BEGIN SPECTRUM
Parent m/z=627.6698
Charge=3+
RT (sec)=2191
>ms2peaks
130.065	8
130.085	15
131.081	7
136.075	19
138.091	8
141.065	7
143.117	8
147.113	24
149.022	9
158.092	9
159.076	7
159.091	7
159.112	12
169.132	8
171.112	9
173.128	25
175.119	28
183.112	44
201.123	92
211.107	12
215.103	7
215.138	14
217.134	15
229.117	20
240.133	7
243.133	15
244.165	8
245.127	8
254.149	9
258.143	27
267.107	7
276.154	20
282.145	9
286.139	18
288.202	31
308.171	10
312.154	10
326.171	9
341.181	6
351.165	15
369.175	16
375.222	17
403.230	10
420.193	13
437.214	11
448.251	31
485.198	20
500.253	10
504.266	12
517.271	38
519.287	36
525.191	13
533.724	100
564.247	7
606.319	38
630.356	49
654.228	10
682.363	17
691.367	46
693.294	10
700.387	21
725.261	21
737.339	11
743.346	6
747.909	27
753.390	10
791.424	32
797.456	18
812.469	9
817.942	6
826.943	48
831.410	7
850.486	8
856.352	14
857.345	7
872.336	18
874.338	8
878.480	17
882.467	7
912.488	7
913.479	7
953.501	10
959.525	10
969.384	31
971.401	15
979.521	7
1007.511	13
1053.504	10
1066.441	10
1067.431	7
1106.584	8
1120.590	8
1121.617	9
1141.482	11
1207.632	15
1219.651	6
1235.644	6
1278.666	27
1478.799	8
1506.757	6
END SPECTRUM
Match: EVASLEGERPLPVEVEK
Confidence in the match: secure
Close rivals: none
Calculated monoisotopic mass: 1879.9891 Da
Precursor mass error: -0.8 ppm
Intensity explained: 30%
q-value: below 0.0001
Observed mass: 1879.988 Da
Residues the ladder does not order: E1-V2, E6-L11
Peaks accounted for: 130.085 y1-17, 147.113 y1, 201.123 a2, 211.107 b2-18, 229.117 b2, 258.143 y2-18, 276.154 y2, 282.145 b3-18, 326.171 internal PVE, 369.175 b4-18, 375.222 y3, 504.266 y4, 682.363 y12-18^2, 691.367 y12^2, 700.387 y6, 747.909 y13^2, 791.424 y14^2, 817.942 y15-18^2, 826.943 y15^2, 1278.666 b12

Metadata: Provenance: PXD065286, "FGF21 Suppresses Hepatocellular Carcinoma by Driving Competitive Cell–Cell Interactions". The sample comes from Canis lupus familiaris. The sample: strain: MDCK; material: cells; genotype: FLAG-tagged ASK1 stable expression with tetracycline-inducible Scrib shRNA; extract: biotin switch, anti-FLAG immunoprecipitation of ASK1, trypsin digest. Proteolysis was carried out with trypsin. Tandem mass spectra were obtained on Q Exactive.